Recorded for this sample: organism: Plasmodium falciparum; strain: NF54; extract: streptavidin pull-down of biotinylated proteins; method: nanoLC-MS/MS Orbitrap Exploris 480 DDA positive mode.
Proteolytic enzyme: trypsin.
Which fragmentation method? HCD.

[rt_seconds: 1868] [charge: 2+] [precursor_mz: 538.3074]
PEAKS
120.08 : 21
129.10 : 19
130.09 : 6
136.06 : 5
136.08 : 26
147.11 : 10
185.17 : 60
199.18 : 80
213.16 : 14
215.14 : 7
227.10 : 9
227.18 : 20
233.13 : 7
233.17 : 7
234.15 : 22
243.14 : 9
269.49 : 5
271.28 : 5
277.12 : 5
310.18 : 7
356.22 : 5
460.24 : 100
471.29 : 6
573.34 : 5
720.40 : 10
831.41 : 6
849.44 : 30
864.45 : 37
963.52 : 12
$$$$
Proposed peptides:
#1 LIEFIPESK (99%)
Calculated mass: 1074.5961 Da; Mass error: +3.8 ppm; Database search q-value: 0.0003; Observed mass: 1074.600 Da
Annotated peaks:
- 120.08: immonium F
- 129.10: y1-H2O
- 130.09: y1-NH3
- 147.11: y1
- 199.18: a2
- 215.14: internal IE-CO
- 227.10: internal PE
- 227.18: b2
- 234.15: y2
- 243.14: internal IE
- 277.12: internal EF
- 356.22: b3
- 460.24: y4
- 573.34: y5
- 720.40: y6
- 849.44: y7